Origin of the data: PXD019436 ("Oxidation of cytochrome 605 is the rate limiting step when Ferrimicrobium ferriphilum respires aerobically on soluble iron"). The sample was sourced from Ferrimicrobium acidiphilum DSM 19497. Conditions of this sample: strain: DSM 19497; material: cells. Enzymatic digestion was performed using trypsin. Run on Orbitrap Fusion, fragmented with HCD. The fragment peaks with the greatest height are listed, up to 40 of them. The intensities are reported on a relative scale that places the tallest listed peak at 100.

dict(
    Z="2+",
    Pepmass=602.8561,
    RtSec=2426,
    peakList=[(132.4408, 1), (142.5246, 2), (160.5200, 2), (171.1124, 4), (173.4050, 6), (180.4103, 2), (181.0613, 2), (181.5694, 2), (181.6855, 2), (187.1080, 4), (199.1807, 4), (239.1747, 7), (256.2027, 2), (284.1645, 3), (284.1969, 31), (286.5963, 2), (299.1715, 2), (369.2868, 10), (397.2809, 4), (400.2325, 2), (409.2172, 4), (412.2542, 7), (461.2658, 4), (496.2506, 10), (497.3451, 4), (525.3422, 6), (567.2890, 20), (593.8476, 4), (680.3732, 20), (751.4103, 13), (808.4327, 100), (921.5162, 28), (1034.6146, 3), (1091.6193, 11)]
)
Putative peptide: IGLIGALASYAR
Confidence: 0.99
Formula: C55H93N15O15
Precursor error: +0.1 ppm
Share of listed intensity explained: 84%
Cleavages seen: 9 of 11
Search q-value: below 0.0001
Taxon: Ferrimicrobium acidiphilum
Precursor neutral mass: 1203.698 Da
Order taken from the database: Y10-R12
Ions assigned: y8 at 808.4327; b3 at 284.1969; y9 at 921.5162; y5 at 567.2890; y6 at 680.3732; y7 at 751.4103; y11 at 1091.6193; a4 at 369.2868; y4 at 496.2506; b6 at 525.3422; b2 at 171.1124; p-H2O++ at 593.8476; y9++ at 461.2658; b4 at 397.2809; a6 at 497.3451; y3 at 409.2172; a3 at 256.2027